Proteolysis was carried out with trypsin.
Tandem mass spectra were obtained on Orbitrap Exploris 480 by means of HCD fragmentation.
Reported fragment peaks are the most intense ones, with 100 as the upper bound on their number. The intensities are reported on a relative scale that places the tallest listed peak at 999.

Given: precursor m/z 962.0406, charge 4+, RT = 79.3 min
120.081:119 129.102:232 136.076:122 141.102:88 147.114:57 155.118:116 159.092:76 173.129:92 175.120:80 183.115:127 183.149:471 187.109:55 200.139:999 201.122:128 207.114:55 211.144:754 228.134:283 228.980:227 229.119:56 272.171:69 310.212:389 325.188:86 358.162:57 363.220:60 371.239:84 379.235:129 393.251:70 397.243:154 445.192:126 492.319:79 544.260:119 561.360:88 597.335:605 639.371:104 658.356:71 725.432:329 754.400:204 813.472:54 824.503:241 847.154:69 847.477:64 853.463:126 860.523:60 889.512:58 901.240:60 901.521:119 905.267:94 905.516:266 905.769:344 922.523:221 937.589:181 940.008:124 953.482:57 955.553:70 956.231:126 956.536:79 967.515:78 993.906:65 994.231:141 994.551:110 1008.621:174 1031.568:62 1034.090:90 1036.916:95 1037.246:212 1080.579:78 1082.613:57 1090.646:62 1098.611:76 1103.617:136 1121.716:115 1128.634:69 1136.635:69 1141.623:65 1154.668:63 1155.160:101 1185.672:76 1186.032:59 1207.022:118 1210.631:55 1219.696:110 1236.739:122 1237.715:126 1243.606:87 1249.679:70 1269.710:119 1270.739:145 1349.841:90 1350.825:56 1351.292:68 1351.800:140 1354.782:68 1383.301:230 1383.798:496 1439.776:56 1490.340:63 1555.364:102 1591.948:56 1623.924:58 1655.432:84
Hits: no confident match